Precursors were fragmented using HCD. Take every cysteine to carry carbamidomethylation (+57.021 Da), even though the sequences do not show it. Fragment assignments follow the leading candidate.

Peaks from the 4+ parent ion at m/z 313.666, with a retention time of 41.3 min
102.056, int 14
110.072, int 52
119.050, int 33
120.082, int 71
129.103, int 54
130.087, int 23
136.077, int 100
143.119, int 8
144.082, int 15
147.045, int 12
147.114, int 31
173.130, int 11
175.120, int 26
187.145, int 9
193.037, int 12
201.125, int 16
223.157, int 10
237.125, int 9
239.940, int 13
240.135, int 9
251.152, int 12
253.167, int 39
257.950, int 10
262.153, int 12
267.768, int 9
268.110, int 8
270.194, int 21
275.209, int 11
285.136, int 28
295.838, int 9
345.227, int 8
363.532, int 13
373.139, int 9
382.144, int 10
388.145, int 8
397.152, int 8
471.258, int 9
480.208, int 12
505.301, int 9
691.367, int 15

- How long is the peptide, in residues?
  Length: 10 residues.

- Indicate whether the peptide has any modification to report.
  No, nothing to report.

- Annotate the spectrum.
  147.114 is y1, 275.209 is y2, 505.301 is y4, 691.367 is y6, 471.258 is y8++, 363.532 is y9+++, 129.103 is y1-H2O, 130.087 is y1-NH3, 223.157 is internal HI-CO, 251.152 is internal HI, 285.136 is internal FH, 102.056 is immonium E, 110.072 is immonium H, 120.082 is immonium F, 136.077 is immonium Y

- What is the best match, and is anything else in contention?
  YFHIGETEKK, firm, 99%

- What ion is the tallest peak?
  m/z 136.077 = immonium Y; the immonium ion of tyrosine.